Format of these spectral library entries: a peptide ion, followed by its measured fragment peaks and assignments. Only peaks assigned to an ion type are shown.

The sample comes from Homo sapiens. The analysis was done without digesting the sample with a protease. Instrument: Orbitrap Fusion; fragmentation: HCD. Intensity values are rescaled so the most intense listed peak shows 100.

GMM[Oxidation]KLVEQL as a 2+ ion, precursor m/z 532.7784
84.044 | 52 <Imm-E-H2O>; 84.081 | 23 <Imm-K-NH3>; 86.096 | 100 <Imm-L/I>; 101.071 | 25 <Imm-Q>; 102.055 | 17 <Imm-E>
104.053 | 6 <Imm-M>; 132.102 | 46 <y1>; 161.074 | 32 <a2>; 189.069 | 25 <b2>; 201.123 | 8 <internal-VE-CO>
229.118 | 7 <internal-VE>; 240.098 | 19 <internal-EQ-H2O>; 242.150 | 29 <y2-H2O>; 243.134 | 38 <y2-NH3>; 258.108 | 9 <internal-EQ>
260.160 | 22 <y2>; 276.138 | 18 <internal-M[Oxidation]K>; 336.105 | 18 <b3>; 371.193 | 8 <y3-H2O>; 372.176 | 13 <y3-NH3>
389.203 | 20 <y3>; 403.201 | 7 <b7 2+>; 438.746 | 10 <y7 2+>; 464.200 | 9 <b4>; 467.229 | 69 <b8 2+>
488.289 | 6 <internal-M[Oxidation]KLV>; 513.285 | 13 <b5-CH4SO>; 523.770 | 20 <p-H2O 2+>; 524.266 | 30 <p-NH3 2+>; 559.272 | 8 <b5-H2O>
577.283 | 25 <b5>; 612.354 | 11 <b6-CH4SO>; 676.351 | 64 <b6>; 729.450 | 13 <y6>; 805.394 | 51 <b7>
859.456 | 10 <y7-NH3>; 876.483 | 30 <y7>; 933.450 | 23 <b8>
How sure: 0.99

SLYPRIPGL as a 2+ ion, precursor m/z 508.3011
86.096 | 74 <Imm-L/I>; 132.102 | 25 <y1>; 136.076 | 59 <Imm-Y>; 155.082 | 10 <internal-PG>; 173.128 | 51 <a2>
201.124 | 27 <b2>; 254.161 | 10 <internal-PR>; 286.176 | 13 <y3>; 364.187 | 14 <b3>; 408.243 | 23 <y7 2+>
417.225 | 4 <internal-YPR>; 499.788 | 4 <p-NH3 2+>; 555.363 | 4 <y5>; 652.414 | 100 <y6>; 730.425 | 9 <b6>
798.451 | 8 <y7-NH3>; 815.477 | 48 <y7>
How sure: 0.99

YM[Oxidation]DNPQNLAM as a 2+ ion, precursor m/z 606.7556
86.096 | 100 <Imm-L/I>; 87.055 | 13 <Imm-N>; 101.070 | 13 <Imm-Q>; 104.052 | 16 <Imm-M>; 136.075 | 43 <Imm-Y>
150.057 | 92 <y1>; 185.128 | 22 <internal-LA>; 221.094 | 51 <y2>; 226.118 | 23 <internal-PQ>; 311.104 | 18 <b2>
340.160 | 22 <internal-NPQ>; 426.131 | 15 <b3>; 448.219 | 18 <y4>; 540.174 | 88 <b4>; 598.240 | 25 <p-NH3 2+>
673.328 | 33 <y6>; 765.281 | 36 <b6>; 879.324 | 68 <b7>; 975.386 | 13 <b8-NH3>; 992.408 | 79 <b8>
1046.418 | 19 <b9-NH3>; 1063.444 | 37 <b9>
How sure: 0.99

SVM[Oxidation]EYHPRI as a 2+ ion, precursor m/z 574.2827
84.045 | 10 <Imm-E-H2O>; 86.097 | 16 <Imm-L/I>; 110.072 | 36 <Imm-H>; 114.091 | 12 <y1-H2O>; 136.076 | 11 <Imm-Y>
159.114 | 100 <a2>; 187.109 | 23 <b2>; 288.204 | 13 <y2>; 334.146 | 11 <b3>; 368.231 | 11 <y3-NH3>
385.259 | 88 <y3>; 449.234 | 14 <y7-CH4SO 2+>; 463.189 | 13 <b4>; 481.237 | 33 <y7 2+>; 522.318 | 44 <y4>
542.282 | 12 <p-CH4SO 2+>; 685.382 | 47 <y5>; 763.313 | 19 <b6>; 814.425 | 48 <y6>; 897.464 | 63 <y7-CH4SO>
961.463 | 39 <y7>
How sure: 0.99

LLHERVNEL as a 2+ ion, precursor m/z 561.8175
84.045 | 6 <Imm-E-H2O>; 86.097 | 75 <Imm-L/I>; 102.056 | 6 <Imm-E>; 110.072 | 54 <Imm-H>; 132.103 | 8 <y1>
199.183 | 27 <a2>; 227.178 | 6 <b2>; 239.116 | 4 <internal-HE-CO>; 243.137 | 7 <y2-H2O>; 251.153 | 7 <internal-LH>
267.112 | 6 <internal-HE>; 346.228 | 5 <b3-H2O>; 364.238 | 11 <b3>; 423.215 | 4 <internal-HER>; 431.753 | 4 <b7 2+>
439.733 | 8 <y7-H2O 2+>; 440.226 | 8 <y7-NH3 2+>; 448.738 | 100 <y7 2+>; 496.275 | 18 <b8 2+>; 505.281 | 18 <y8 2+>
552.816 | 7 <p-H2O 2+>; 553.313 | 14 <p-NH3 2+>; 630.364 | 13 <y5>; 649.384 | 5 <b5>; 741.396 | 4 <y6-H2O>
748.456 | 4 <b6>; 759.408 | 50 <y6>; 862.499 | 7 <b7>; 878.460 | 4 <y7-H2O>; 879.446 | 6 <y7-NH3>
896.469 | 66 <y7>; 991.543 | 6 <b8>; 1009.555 | 10 <y8>
How sure: 0.99